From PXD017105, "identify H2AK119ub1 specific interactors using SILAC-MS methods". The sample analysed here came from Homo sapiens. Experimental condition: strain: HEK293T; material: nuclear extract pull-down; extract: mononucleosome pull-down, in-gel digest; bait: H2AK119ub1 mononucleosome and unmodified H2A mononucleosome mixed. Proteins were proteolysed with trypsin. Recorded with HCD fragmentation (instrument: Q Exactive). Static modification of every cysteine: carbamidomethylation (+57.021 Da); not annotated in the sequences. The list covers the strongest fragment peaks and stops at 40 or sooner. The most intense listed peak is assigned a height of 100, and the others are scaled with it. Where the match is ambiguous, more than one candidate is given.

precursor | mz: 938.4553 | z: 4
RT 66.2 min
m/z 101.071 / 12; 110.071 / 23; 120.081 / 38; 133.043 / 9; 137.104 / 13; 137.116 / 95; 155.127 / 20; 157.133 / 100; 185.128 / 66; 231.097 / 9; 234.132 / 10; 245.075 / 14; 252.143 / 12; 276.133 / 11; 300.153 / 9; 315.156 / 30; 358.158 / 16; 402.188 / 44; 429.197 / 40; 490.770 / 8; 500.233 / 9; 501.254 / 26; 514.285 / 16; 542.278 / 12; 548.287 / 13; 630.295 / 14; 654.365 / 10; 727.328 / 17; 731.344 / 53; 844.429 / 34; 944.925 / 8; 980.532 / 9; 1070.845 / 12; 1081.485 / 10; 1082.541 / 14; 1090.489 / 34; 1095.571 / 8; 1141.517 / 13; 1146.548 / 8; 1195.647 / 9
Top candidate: ALEDLAGFK[+8.0142]ELFQTPGHTEESMTDDK[+8.0142]ITEVSCK[+8.0142]
Confidence: 99%
Other contenders: none found
Chemical formula: C142[13C]18H252N34[15N]6O58S2
Theoretical neutral mass: 3749.7867 Da
Matched intensity: 93%
Bond coverage: 17 of 32
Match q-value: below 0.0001
Protein match: Proliferation marker protein Ki-67 (MKI67, P46013)
Residues whose order the peaks leave open: A1-L2, A6-E10, F12-T14, P15-H17, T18-D24
Fragment matches:
101.071 Imm-Q
110.071 Imm-H
120.081 Imm-F
133.043 Imm-C(cam)
137.116 y1-H2O
155.127 y1
157.133 a2
185.128 b2
231.097 TE internal
245.075 ED internal
252.143 DK[+8.0142] internal
276.133 FQ internal
300.153 DLA internal
315.156 y2
358.158 LED internal
402.188 y3
429.197 b4
490.770 y8++
501.254 y4
514.285 a5
542.278 b5
548.287 y9++
630.295 y5
727.328 y19+++
731.344 y6
844.429 y7
944.925 y16++
980.532 y8
1081.485 y19-H2O++
1082.541 b10
1090.489 y19++
1095.571 y9
1146.548 y30+++
1195.647 b11